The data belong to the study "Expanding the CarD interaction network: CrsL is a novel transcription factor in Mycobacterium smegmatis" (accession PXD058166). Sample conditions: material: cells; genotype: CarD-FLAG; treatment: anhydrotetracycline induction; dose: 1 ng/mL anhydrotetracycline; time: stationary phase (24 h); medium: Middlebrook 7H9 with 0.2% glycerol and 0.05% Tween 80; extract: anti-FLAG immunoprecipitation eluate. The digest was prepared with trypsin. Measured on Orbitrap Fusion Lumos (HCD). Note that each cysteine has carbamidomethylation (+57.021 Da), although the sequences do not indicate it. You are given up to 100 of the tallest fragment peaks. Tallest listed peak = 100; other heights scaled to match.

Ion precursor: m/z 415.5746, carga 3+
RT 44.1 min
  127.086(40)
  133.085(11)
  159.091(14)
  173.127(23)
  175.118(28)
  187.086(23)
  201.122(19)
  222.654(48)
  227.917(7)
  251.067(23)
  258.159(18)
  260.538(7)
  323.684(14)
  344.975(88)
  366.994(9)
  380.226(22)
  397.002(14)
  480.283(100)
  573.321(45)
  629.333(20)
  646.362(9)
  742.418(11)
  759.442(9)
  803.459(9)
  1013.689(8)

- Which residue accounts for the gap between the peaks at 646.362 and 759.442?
  Peak-to-peak difference 113.080; matches leucine or isoleucine (L/I), residue mass 113.084.

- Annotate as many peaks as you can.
  175.118 is y1 | 222.654 is y3^2+ | 646.362 is y5 | 323.684 is y5^2+ | 759.442 is y6 | 380.226 is y6^2+ | 480.283 is y8^2+ | 573.321 is y9^2+ | 629.333 is y5-NH3 | 742.418 is y6-NH3 | 258.159 is a2 | 173.127 is int(SL-CO) | 201.122 is int(SL) | 159.091 is W immonium

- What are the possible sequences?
  VWSLISDLRR
Posterior probability: 99%

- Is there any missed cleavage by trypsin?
  1 missed: after R9.

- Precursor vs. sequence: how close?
  The theoretical value, m/z 415.5752, yields a relative error of -1.4 ppm.